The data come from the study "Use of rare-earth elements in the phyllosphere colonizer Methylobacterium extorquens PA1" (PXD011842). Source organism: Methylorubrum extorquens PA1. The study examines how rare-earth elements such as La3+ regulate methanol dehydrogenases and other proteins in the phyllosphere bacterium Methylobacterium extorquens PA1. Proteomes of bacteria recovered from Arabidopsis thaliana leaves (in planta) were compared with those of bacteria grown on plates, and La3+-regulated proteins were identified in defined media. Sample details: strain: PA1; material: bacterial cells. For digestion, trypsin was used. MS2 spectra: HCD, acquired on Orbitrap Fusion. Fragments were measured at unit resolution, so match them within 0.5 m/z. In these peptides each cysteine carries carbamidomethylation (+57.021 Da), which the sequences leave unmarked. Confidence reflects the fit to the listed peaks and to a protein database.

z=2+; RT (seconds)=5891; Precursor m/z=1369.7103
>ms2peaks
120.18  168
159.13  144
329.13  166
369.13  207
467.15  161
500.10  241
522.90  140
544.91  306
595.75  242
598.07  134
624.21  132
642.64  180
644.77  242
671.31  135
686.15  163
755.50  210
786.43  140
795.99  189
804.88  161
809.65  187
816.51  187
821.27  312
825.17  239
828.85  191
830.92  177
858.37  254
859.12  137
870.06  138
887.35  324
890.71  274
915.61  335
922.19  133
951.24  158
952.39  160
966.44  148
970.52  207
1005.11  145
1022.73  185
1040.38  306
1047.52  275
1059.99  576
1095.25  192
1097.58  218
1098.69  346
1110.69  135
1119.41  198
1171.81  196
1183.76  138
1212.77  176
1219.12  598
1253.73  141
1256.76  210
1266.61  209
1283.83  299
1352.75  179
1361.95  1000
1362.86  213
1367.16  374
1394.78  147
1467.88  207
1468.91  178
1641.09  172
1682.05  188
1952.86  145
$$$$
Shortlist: {"QVTDTGAIEAAVDAIIAANPDKVEQAK": "85%"}
Elemental formula: C117H196N32O43; Calculated mass: 2737.4134 Da; Precursor error: -2.7 ppm; Share of listed intensity explained: 16%; Bond coverage: 7 of 26; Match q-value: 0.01; Organism: Methylorubrum extorquens; Residues the ladder does not order: Q1-T3, D4-T5, G6-I8, V12-D13, A14-I15, I16-K27
Marked peaks:
b3	329.13
b8	786.43
b9	915.61
b11-NH3	1040.38
y22++	1097.58
b13-H2O	1253.73
y12	1283.83
y14	1467.88
y14 M+1	1468.91
y16	1682.05
y19	1952.86